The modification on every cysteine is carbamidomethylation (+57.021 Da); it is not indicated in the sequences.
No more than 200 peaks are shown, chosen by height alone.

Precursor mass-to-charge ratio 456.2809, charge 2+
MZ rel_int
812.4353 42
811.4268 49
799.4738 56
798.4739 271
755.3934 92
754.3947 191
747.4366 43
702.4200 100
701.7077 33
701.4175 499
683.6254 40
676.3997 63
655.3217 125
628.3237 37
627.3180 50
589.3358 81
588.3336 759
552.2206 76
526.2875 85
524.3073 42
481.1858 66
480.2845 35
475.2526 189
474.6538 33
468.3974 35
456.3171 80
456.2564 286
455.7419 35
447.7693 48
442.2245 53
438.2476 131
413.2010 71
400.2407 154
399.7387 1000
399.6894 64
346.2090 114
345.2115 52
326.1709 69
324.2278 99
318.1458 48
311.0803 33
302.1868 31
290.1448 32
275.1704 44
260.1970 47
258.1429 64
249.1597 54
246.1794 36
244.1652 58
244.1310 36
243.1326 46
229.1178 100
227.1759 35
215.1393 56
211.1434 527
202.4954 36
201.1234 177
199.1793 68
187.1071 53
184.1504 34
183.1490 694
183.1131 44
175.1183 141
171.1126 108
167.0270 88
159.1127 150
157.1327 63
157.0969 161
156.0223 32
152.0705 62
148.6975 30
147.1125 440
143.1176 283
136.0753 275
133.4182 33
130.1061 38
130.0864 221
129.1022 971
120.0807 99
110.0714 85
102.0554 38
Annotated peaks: immonium E 102.0554, y(1)-H2O 129.1022, y(1)-NH3 130.0864, y(1)-H2O iso1 130.1061, y(1) 147.1125, a(2) 183.1490, a(2) iso1 184.1504, internal-II-CO 199.1793, b(2) 211.1434, internal-IE-CO 215.1393, internal-II 227.1759, internal-IE 243.1326, y(2)-NH3 258.1429, y(2) 275.1704, b(3) 324.2278, y(3) 346.2090, y(7)²⁺ 399.7387, y(7)²⁺ iso1 400.2407, parent-NH3²⁺ 447.7693, y(4) 475.2526, internal-PIIEA 524.3073, y(5) 588.3336, y(5) iso1 589.3358, y(6) 701.4175, y(6) iso1 702.4200, b(7)-H2O 747.4366, y(7) 798.4739, y(7) iso1 799.4738
Hits:
- LPIIEAQK - 0.99
Modified residues: none
Molecular formula: C42H74N10O12
Mass error: -1.7 ppm
Explained intensity: 61%
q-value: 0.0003
Observed mass: 910.547 Da
Residues whose order the peaks leave open: none

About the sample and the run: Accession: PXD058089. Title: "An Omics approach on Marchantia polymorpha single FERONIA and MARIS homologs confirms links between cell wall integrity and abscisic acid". The sample originates from Marchantia polymorpha. Conditions of this sample: run type: fraction series; material: thallus with rhizoids; pooled conditions: Tak-1, Tak-2, Mpfer-1, Mpmri-1; extract: strong cation exchange fractionation; fraction: SCX fraction 6. The proteins had been digested by trypsin. Instrument: Q Exactive Plus; fragmentation: HCD.